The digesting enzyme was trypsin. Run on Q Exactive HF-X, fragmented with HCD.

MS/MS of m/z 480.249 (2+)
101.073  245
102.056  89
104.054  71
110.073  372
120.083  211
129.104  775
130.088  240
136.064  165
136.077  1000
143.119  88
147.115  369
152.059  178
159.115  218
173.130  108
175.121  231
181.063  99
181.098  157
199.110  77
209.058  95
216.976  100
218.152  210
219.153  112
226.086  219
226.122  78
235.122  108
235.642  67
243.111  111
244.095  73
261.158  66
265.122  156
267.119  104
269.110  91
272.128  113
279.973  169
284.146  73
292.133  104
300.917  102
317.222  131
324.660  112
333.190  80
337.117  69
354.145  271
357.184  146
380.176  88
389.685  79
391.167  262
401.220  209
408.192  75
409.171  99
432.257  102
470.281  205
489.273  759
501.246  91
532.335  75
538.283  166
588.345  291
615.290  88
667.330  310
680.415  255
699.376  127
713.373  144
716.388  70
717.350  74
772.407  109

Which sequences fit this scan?
ENQVVENK - secure, 98%

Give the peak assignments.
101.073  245 immonium Q
102.056  89 a1
104.054  71 ?
110.073  372 ?
120.083  211 ?
129.104  775 y1-H2O
130.088  240 y1-NH3
136.064  165 ?
136.077  1000 ?
143.119  88 ?
147.115  369 y1
152.059  178 ?
159.115  218 ?
173.130  108 ?
175.121  231 ?
181.063  99 ?
181.098  157 ?
199.110  77 ?
209.058  95 ?
216.976  100 ?
218.152  210 ?
219.153  112 ?
226.086  219 b2-H2O
226.122  78 ?
235.122  108 ?
235.642  67 ?
243.111  111 ?
244.095  73 b2
261.158  66 y2
265.122  156 ?
267.119  104 ?
269.110  91 ?
272.128  113 ?
279.973  169 ?
284.146  73 ?
292.133  104 ?
300.917  102 ?
317.222  131 ?
324.660  112 ?
333.190  80 ?
337.117  69 ?
354.145  271 b3-H2O
357.184  146 ?
380.176  88 ?
389.685  79 ?
391.167  262 ?
401.220  209 ?
408.192  75 ?
409.171  99 ?
432.257  102 ?
470.281  205 ?
489.273  759 y4
501.246  91 ?
532.335  75 ?
538.283  166 ?
588.345  291 y5
615.290  88 ?
667.330  310 ?
680.415  255 ?
699.376  127 y6-NH3
713.373  144 ?
716.388  70 ?
717.350  74 ?
772.407  109 ?